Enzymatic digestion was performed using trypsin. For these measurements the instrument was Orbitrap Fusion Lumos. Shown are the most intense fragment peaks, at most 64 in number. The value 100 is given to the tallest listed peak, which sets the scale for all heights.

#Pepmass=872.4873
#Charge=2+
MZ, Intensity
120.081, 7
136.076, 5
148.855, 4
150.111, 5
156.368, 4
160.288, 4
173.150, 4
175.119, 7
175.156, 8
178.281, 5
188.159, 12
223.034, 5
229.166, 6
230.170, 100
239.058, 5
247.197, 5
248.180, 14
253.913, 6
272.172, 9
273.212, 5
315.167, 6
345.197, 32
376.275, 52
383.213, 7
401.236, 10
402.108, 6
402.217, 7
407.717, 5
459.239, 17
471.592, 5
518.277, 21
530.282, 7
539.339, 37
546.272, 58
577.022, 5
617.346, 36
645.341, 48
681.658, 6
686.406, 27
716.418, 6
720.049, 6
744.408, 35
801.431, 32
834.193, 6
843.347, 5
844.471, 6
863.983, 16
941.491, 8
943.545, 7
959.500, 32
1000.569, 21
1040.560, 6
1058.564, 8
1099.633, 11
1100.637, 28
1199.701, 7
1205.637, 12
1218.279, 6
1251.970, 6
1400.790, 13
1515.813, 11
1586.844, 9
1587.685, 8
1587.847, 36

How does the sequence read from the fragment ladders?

Precursor neutral mass is 1742.960 Da (m/z 872.4873, charge state 2+).

y ladder as read from the C-terminus, with water plus a proton (19.018) as the base:
y1 376.275: +357.257 = K(+229.16)
y2 539.339: +163.064 = Y
y3 686.406: +147.067 = F
y? 943.545: +257.139 = maybe R + T; order not shown
y? 1000.569: +57.024 = G
y? 1099.633: +99.064 = V
End of the y ladder to MH+: 644.33 = a gap (residues unknown)

b ladder (N-terminus first), start = proton (1.007):
b1 345.197: +344.190 = D with the terminal +229.16
b2 402.217: +57.020 = G
b3 459.239: +57.022 = G
b4 546.272: +87.033 = S
b5 645.341: +99.069 = V
b6 744.408: +99.067 = V
b7 801.431: +57.023 = G
b9 959.500: +158.069 = maybe A + S, or G + T; order not shown
b10 1058.564: +99.064 = V
b11 1205.637: +147.073 = F
Going from the last b ion to the whole peptide (MH+ minus water): 520.32 = maybe K(+229.16) + Y; order not shown

Result: (+229.16)-DGGSVVG[158.069 Da]VFYK(+229.16), incomplete where a mass is shown.

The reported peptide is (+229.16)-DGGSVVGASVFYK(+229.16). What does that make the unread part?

158.069 Da is AS, whose residues add up to 158.069.
Calculated mass 1742.961 Da; observed 1742.960 Da.

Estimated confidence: 99%
Peak identities: immonium F = 120.081, immonium Y = 136.076, whole tag = 230.170, int(VGAS) = 315.167, b1 = 345.197, y1 = 376.275, b2 = 402.217, b3 = 459.239, a4 = 518.277, y2 = 539.339, b4 = 546.272, a5 = 617.346, b5 = 645.341, y3 = 686.406, a6 = 716.418, b6 = 744.408, b7 = 801.431, b9-H2O = 941.491, y6 = 943.545, b9 = 959.500, y7 = 1000.569, b10-H2O = 1040.560, b10 = 1058.564, y8 = 1099.633, b11 = 1205.637